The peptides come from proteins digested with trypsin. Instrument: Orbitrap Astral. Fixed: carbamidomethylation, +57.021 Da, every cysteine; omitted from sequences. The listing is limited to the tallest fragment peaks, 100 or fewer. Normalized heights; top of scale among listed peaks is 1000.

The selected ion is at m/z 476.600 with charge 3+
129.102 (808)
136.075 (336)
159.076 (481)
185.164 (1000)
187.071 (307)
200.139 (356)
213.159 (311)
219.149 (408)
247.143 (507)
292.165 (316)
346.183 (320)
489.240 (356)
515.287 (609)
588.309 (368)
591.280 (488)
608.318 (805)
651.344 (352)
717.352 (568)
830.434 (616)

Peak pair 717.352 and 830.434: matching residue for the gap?
The observed gap, 113.082, agrees with the residue mass of leucine or isoleucine (L/I), 113.084.

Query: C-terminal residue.
Arginine, written R.

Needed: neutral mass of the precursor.
In daltons, 1426.778, from (m/z − 1.00728) × 3.

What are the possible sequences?
VLADAKLEVDQAR
Estimated confidence: secure

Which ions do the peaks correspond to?
489.24 (y4) | 588.31 (y5) | 717.35 (y6) | 830.43 (y7) | 515.29 (y9++) | 608.32 (y11++) | 213.16 (b2) | 185.16 (a2) | 159.08 (internal AD-CO) | 187.07 (internal AD) | 200.14 (internal AK)

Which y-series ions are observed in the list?
y4, y5, y6, y7, y9 and y11.

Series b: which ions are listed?
b2.

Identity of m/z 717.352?
The peak at m/z 717.352 is the ion y6, which here means the last 6 residues (EVDQAR), charge 1+.